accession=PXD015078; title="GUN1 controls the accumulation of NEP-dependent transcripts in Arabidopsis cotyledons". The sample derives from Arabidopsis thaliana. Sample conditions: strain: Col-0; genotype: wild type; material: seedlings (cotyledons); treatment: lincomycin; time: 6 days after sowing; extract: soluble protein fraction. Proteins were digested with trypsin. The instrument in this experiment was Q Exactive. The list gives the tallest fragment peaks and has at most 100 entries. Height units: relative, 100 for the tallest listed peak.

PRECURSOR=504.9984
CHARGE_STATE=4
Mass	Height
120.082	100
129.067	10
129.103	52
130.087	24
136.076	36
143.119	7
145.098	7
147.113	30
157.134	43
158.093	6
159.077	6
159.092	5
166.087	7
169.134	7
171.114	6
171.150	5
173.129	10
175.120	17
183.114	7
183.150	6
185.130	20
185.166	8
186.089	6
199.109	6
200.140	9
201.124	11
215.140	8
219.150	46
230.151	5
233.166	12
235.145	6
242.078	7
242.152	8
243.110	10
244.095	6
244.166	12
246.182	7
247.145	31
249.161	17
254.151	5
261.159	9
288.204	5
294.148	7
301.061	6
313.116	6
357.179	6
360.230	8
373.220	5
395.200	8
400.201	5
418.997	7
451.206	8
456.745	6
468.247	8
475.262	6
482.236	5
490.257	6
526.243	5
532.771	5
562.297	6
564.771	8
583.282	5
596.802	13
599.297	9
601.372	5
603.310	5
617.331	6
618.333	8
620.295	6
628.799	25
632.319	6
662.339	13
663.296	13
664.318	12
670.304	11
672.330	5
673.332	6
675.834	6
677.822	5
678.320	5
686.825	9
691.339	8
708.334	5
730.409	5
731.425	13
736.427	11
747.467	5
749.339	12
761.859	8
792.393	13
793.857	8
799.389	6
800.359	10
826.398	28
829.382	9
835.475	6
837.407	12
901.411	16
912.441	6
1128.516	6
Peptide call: VFLAGDSAGANITHHMTM(+15.99)K, 95%
Chemical formula: C86H137N25O27S2
Theoretical neutral mass: 2015.9557 Da
Mass error: +4.3 ppm
Matched intensity: 47%
Neutral mass: 2015.964 Da
Order taken from the database: V1-F2, G5-D6, G9-A10, N11-I12
Peak labels: 147.113 [y1], 294.148 [y2], 395.200 [y3], 526.243 [y4], 663.296 [y5], 800.359 [y6], 901.411 [y7], 451.206 [y7++], 564.771 [y9++], 628.799 [y11++], 664.318 [y12++], 793.857 [y15++], 829.382 [y16++], 247.145 [b2], 360.230 [b3], 603.310 [b6], 129.103 [y1-H2O], 130.087 [y1-NH3], 230.151 [y2-CH4SO], 599.297 [y5-CH4SO], 837.407 [y7-CH4SO], 532.771 [y9-CH4SO++], 596.802 [y11-CH4SO++], 620.295 [y11-NH3++], 632.319 [y12-CH4SO++], 761.859 [y15-CH4SO++], 672.330 [b7-H2O], 219.150 [a2], 242.152 [int LAG], 243.110 [int GAN], 244.095 [int AGD], 357.179 [int LAGD], 120.082 [imm F]